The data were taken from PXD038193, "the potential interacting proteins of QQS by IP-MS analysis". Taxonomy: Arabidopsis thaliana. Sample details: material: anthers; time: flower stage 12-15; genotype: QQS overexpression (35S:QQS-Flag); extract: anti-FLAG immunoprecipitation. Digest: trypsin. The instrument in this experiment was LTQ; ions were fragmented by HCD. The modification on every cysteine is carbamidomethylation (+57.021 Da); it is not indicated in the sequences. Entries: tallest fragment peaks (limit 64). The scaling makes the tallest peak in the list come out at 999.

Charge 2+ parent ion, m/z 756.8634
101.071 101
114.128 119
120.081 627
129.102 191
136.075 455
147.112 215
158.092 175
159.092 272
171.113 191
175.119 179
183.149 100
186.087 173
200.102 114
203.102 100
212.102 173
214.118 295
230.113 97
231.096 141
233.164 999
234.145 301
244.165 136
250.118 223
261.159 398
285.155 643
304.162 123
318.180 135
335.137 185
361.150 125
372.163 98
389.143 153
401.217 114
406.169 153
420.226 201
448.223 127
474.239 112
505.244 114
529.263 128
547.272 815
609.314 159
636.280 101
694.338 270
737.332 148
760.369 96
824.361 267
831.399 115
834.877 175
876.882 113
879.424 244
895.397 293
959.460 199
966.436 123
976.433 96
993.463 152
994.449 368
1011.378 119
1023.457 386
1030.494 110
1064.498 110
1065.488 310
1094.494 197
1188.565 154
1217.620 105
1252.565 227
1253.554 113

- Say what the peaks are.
  * 120.081 = immonium F
* 129.102 = y1-H2O
* 147.112 = y1
* 200.102 = internal AGA
* 212.102 = internal GTA-H2O
* 230.113 = internal GTA
* 233.164 = a2
* 244.165 = y2
* 261.159 = b2
* 318.180 = b3
* 401.217 = b4-H2O
* 505.244 = y4
* 636.280 = y5
* 737.332 = y6
* 760.369 = y7-CH4SO
* 824.361 = y7
* 831.399 = y8-CH4SO
* 895.397 = y8
* 959.460 = y10-CH4SO
* 966.436 = y9
* 1023.457 = y10
* 1030.494 = y11-CH4SO
* 1094.494 = y11
* 1188.565 = y13-CH4SO
* 1252.565 = y13

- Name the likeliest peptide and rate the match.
  FIGTAGAASTMM[+15.9949]NPK (95%)